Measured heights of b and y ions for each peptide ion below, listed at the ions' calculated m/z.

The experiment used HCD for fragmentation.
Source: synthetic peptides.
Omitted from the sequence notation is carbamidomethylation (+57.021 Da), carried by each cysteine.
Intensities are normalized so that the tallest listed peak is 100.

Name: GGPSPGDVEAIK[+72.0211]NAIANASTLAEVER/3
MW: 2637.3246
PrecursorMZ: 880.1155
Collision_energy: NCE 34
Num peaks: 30
175.119 17 y1
212.103 8 b3
299.135 20 b4
304.162 9 y2
396.188 5 b5
403.230 16 y3
453.209 2 b6
532.273 12 y4
568.236 7 b7
590.796 6 b12++
603.310 31 y5
647.817 3 b13++
667.305 10 b8
683.336 22 b14++
716.394 20 y6
796.347 6 b9
817.441 24 y7
867.384 12 b10
867.936 3 b18++
904.473 76 y8
975.511 30 y9
980.468 31 b11
1089.553 63 y10
1160.591 100 y11
1180.584 11 b12
1273.675 28 y12
1294.627 3 b13
1344.712 5 y13
1365.664 15 b14
1458.755 9 y14

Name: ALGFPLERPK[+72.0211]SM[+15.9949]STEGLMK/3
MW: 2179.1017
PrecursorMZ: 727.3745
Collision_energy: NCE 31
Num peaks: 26
147.113 17 y1
185.128 63 b2
242.150 58 b3
278.153 7 y2
383.194 3 y7++
389.218 8 b4
391.237 1 y3
448.259 3 y4
486.271 2 b5
577.301 2 y5
591.338 1 b10++
678.349 2 y6
708.371 3 b12++
726.863 22 y12++
765.381 1 y7
791.384 5 y13++
802.411 3 b14++
847.926 7 y14++
866.932 1 b15++
896.453 100 y15++
969.987 1 y16++
998.498 35 y17++
1055.040 1 y18++
1296.617 2 y11
1452.719 1 y12
1581.761 1 y13

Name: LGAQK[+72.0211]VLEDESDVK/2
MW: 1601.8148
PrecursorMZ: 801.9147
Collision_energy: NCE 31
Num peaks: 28
147.113 44 y1
171.113 47 b2
242.150 19 b3
246.181 39 y2
361.208 8 y3
370.208 37 b4
391.742 1 b7++
448.240 25 y4
456.263 2 b8++
570.325 40 b5
577.283 18 y5
578.298 5 b10++
617.314 5 y10++
669.393 22 b6
679.328 4 b12++
681.343 9 y11++
692.310 32 y6
745.373 2 y13++
782.477 1 b7
821.352 55 y7
911.520 1 b8
934.436 94 y8
1026.547 5 b9
1033.505 100 y9
1155.589 1 b10
1233.621 49 y10
1357.648 4 b12
1432.717 3 y12

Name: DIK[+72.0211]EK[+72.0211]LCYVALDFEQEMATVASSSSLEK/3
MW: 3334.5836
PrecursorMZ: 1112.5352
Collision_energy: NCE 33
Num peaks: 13
147.113 42 y1
229.118 29 b2
276.155 41 y2
389.239 36 y3
429.234 100 b3
476.271 50 y4
558.277 73 b4
563.304 31 y5
650.336 40 y6
737.368 65 y7
758.393 63 b5
808.405 70 y8
871.477 40 b6

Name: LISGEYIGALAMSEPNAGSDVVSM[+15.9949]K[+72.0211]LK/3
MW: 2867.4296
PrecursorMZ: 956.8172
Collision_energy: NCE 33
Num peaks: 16
147.113 44 y1
227.175 13 b2
314.207 100 b3
371.229 12 b4
397.228 10 y6++
460.313 20 y3
663.335 14 b6
694.380 34 y5
717.369 23 y13++
793.449 26 y6
904.477 13 b9
1007.544 16 y8
1088.599 25 b11
1151.598 24 y10
1433.730 25 y13
1435.714 20 b14

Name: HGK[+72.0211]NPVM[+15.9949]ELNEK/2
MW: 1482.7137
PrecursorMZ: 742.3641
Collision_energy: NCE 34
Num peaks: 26
147.113 35 y1
195.088 76 b2
276.155 29 y2
353.188 15 b6++
390.198 50 y3
395.204 40 b3
426.705 14 b7++
491.227 14 b8++
503.282 28 y4
509.247 100 b4
606.299 11 b5
632.325 17 y5
669.311 6 b11++
673.835 3 y11++
705.368 48 b6
779.360 13 y6
852.403 20 b7
878.429 5 y7
975.482 46 y8
981.446 31 b8
1089.525 25 y9
1094.530 16 b9
1208.573 12 b10
1289.641 13 y10
1337.615 8 b11
1346.662 25 y11

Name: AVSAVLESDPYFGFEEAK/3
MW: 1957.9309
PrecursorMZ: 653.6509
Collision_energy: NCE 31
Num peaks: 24
147.113 100 y1
171.113 66 b2
218.150 35 y2
258.145 81 b3
329.182 62 b4
414.200 14 y7++
428.250 20 b5
476.235 38 y4
541.334 10 b6
544.258 13 y9++
601.772 2 y10++
623.304 11 y5
670.377 16 b7
680.325 89 y6
757.409 2 b8
827.393 90 y7
851.404 2 y15++
872.436 12 b9
969.489 5 b10
990.457 14 y8
1087.510 66 y9
1132.552 2 b11
1289.568 16 y11
1418.611 3 y12

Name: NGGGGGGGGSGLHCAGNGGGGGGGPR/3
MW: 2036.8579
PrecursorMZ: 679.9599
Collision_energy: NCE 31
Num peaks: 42
172.072 35 b2
175.119 100 y1
229.093 26 b3
272.172 11 y2
279.143 3 y7++
286.115 24 b4
307.654 2 y8++
336.165 4 y9++
343.136 3 b5
386.215 14 y4
393.186 4 y10++
400.158 3 b6
443.236 15 y5
457.179 7 b7
500.258 4 y6
514.200 2 b8
537.231 8 y13++
557.279 17 y7
605.760 41 y14++
614.300 33 y8
658.254 1 b10
671.322 76 y9
690.813 13 y16++
715.275 2 b11
734.329 12 y17++
762.840 25 y18++
785.365 12 y10
791.350 38 y19++
798.322 2 b21++
819.861 67 y20++
842.386 39 y11
848.372 70 y21++
876.883 57 y22++
905.393 31 y23++
913.423 27 y12
932.380 1 b25++
933.904 18 y24++
962.415 4 y25++
965.418 1 b13
1073.454 35 y13
1196.486 3 b15
1210.513 4 y14

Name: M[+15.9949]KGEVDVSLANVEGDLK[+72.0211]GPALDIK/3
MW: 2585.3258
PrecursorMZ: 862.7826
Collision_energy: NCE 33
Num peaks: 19
147.113 26 y1
260.197 20 y2
357.213 7 y7++
375.224 16 y3
457.271 8 y8++
580.784 8 b11++
656.398 32 y6
676.297 7 b6
713.419 100 y7
775.365 13 b7
862.398 27 b8
913.535 41 y8
975.482 10 b9
1026.619 15 y9
1046.519 16 b10
1141.646 8 y10
1160.562 12 b11
1198.668 25 y11
1327.710 29 y12

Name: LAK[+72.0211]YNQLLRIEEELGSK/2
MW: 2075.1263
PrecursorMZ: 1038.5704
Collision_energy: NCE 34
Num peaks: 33
147.113 46 y1
185.128 12 b2
234.145 53 y2
291.166 88 y3
385.245 100 b3
404.250 50 y4
533.293 17 y5
548.308 8 b4
586.843 9 b9++
662.336 19 y6
707.899 5 y12++
707.906 5 b11++
764.920 3 y13++
790.409 9 b6
791.378 10 y7
846.452 8 y14++
904.462 5 y8
946.510 17 y15++
982.028 15 y16++
1060.563 19 y9
1172.679 20 b9
1173.647 29 y10
1285.763 5 b10
1286.731 23 y11
1414.790 32 y12
1414.805 32 b11
1528.833 35 y13
1543.848 19 b12
1672.891 47 b13
1691.896 35 y14
1785.974 8 b14
1842.996 11 b15
1892.012 5 y15

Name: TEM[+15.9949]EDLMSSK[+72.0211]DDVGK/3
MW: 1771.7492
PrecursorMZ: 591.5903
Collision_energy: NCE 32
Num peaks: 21
147.113 92 y1
204.134 52 y2
231.098 34 b2
303.203 44 y3
367.190 29 y6++
378.133 8 b3
410.706 8 y7++
418.230 26 y4
454.222 35 y8++
507.176 9 b4
519.742 16 y9++
533.257 100 y5
622.202 26 b5
733.373 50 y6
735.287 30 b6
820.405 54 y7
836.358 1 y14++
907.437 77 y8
953.359 2 b8
1038.477 3 y9
1151.561 2 y10

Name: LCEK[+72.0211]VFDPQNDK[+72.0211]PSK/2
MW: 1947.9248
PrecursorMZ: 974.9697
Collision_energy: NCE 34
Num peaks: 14
147.113 7 y1
234.145 6 y2
331.198 30 y3
493.251 2 y8++
531.314 25 y4
646.341 9 y5
760.384 10 y6
888.442 2 y7
985.495 100 y8
1100.522 19 y9
1247.590 40 y10
1346.659 19 y11
1546.775 5 y12
1675.817 3 y13

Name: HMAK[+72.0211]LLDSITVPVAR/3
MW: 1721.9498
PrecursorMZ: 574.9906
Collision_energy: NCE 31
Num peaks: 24
175.119 38 y1
221.642 14 y4++
269.107 13 b2
270.634 7 b4++
271.176 5 y5++
327.176 8 b5++
383.718 10 b6++
421.758 3 y8++
441.231 13 b7++
442.277 95 y4
479.272 1 y9++
540.260 19 b4
541.289 6 b9++
541.346 22 y5
591.813 2 b10++
642.393 100 y6
653.344 40 b5
755.477 7 y7
766.428 30 b6
842.509 8 y8
881.455 4 b7
957.536 16 y9
968.487 23 b8
1281.687 2 b11

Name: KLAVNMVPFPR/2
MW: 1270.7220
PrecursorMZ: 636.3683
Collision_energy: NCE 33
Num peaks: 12
175.119 77 y1
242.186 25 b2
272.172 18 y2
313.223 17 b3
412.292 19 b4
516.293 100 y4
615.361 25 y5
746.402 25 y6
860.445 73 y7
959.513 40 y8
1030.550 66 y9
1143.634 15 y10